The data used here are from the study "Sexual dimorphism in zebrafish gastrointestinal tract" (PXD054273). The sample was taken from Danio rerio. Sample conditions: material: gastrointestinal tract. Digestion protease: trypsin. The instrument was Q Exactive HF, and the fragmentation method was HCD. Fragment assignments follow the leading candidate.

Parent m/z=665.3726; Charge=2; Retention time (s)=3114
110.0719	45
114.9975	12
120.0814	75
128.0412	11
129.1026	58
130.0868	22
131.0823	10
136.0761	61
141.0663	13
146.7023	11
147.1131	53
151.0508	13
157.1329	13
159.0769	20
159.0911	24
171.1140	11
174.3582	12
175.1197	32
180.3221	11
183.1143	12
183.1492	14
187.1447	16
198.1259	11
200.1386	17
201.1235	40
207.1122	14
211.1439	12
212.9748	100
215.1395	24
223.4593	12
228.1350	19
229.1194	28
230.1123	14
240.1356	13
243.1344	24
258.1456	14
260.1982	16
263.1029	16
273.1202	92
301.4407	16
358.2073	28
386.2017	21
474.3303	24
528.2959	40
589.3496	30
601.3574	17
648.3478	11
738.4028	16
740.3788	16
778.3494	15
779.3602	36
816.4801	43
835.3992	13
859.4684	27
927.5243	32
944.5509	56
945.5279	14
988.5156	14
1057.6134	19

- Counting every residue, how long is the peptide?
  12 residues.

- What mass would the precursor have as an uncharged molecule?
  The calculation (m/z − 1.00728) × 2 returns 1328.731 Da.

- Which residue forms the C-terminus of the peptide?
  Residue: lysine (K).

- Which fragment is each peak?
  273.1202 b3 | 129.1026 y1-H2O | 944.5509 y8 | 147.1131 y1 | 816.4801 y7 | 927.5243 y8-NH3 | 589.3496 y5 | 358.2073 a4 | 474.3303 y4 | 130.0868 y1-NH3 | 386.2017 b4 | 159.0769 b2 | 1057.6134 y9 | 260.1982 y2 | 141.0663 b2-H2O | 131.0823 a2

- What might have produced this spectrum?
  #1 TGNIQNIDTLIK, very strong